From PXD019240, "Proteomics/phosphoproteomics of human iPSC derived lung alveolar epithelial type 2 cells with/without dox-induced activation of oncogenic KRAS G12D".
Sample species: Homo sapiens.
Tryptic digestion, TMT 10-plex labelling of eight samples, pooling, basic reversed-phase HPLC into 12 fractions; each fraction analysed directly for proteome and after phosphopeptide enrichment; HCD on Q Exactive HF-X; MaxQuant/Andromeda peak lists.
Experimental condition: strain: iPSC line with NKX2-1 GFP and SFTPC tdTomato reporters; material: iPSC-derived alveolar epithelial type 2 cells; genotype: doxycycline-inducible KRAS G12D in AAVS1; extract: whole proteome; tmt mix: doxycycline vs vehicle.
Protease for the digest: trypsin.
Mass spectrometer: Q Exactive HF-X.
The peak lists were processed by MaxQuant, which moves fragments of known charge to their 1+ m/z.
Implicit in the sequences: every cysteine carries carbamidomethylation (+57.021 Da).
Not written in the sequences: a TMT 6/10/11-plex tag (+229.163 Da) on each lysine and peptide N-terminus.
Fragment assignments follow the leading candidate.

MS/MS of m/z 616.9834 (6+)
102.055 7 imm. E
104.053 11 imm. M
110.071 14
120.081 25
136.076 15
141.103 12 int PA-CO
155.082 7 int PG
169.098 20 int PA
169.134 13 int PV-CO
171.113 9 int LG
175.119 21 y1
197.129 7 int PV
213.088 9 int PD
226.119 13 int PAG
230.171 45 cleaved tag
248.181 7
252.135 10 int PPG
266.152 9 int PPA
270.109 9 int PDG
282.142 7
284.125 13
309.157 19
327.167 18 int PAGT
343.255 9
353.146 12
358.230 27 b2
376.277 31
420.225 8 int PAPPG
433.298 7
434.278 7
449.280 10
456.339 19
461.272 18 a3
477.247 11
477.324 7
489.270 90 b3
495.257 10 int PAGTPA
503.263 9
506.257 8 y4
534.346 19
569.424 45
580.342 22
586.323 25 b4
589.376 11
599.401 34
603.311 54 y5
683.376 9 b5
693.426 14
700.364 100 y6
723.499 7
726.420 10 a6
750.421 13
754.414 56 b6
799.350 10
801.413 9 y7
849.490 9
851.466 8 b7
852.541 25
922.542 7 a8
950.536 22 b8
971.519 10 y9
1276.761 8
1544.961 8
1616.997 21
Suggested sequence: GAMPPAPVPAGTPAPPGPATMM[Oxidation]PDGTLGLTPPTTER
Certainty: low
Lower-ranked matches: GAMPPAPVPAGTPAPPGPATM[Oxidation]MPDGTLGLTPPTTER - low
Too few site-determining ions to place the modification firmly.
Protein match: Non-POU domain-containing octamer-binding protein (NONO, Q15233)
Position in protein: 399-434
Taxon: Homo sapiens